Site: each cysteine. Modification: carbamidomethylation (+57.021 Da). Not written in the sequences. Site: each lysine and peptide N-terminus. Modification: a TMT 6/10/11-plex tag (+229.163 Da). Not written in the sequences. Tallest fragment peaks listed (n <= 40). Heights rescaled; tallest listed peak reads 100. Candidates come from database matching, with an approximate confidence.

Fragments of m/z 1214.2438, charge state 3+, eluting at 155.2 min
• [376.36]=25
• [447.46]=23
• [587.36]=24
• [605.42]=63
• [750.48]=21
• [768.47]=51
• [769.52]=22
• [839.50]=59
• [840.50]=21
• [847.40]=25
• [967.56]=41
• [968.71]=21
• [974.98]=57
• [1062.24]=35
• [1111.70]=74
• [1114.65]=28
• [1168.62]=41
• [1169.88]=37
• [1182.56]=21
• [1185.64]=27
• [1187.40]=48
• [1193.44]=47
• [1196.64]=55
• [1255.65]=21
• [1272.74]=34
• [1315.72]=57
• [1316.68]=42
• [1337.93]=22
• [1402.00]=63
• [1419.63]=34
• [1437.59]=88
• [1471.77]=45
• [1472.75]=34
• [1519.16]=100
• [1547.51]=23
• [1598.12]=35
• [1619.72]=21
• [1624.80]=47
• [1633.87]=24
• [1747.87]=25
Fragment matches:
y1 376.36
y2 447.46
y4 605.42
y5 768.47
y6 839.50
y8 967.56
y9 1114.65
y10 1185.64
y11 1272.74
y12 1419.63
b5 847.40
b8 1168.62
b9 1315.72
b11 1471.77
b18++ 1062.24
b19++ 1111.70
b23++ 1337.93
b25++ 1402.00
b26++ 1437.59
b27++ 1519.16
b28++ 1547.51
b29++ 1598.12
y4-H2O 587.36
y5-H2O 750.48
y5 isotope 769.52
y6 isotope 840.50
y8 isotope 968.71
b9 isotope 1316.68
b11 isotope 1472.75
Interpretation: NNPEYSSFFGVMGASSAM[Oxidation]VFSAM[Oxidation]GAAYGTAK 60%; else NNPEYSSFFGVM[Oxidation]GASSAMVFSAM[Oxidation]GAAYGTAK 40%
Precursor neutral mass: 3639.710 Da

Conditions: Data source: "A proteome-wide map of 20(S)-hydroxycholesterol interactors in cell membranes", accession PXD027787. The sample is from Mus musculus. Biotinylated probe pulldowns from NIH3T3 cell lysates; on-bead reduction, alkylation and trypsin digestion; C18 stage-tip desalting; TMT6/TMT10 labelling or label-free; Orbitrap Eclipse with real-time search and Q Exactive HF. Sample conditions: strain: NIH3T3; material: cell lysate; extract: biotinylated 20(S)-hydroxycholesterol probe pulldown; method: TMT6plex labelling, real-time search. Proteins were cut into peptides with trypsin. The technique used to fragment the peptides was CID. Low-resolution MS/MS; allow 0.5 m/z on fragment masses.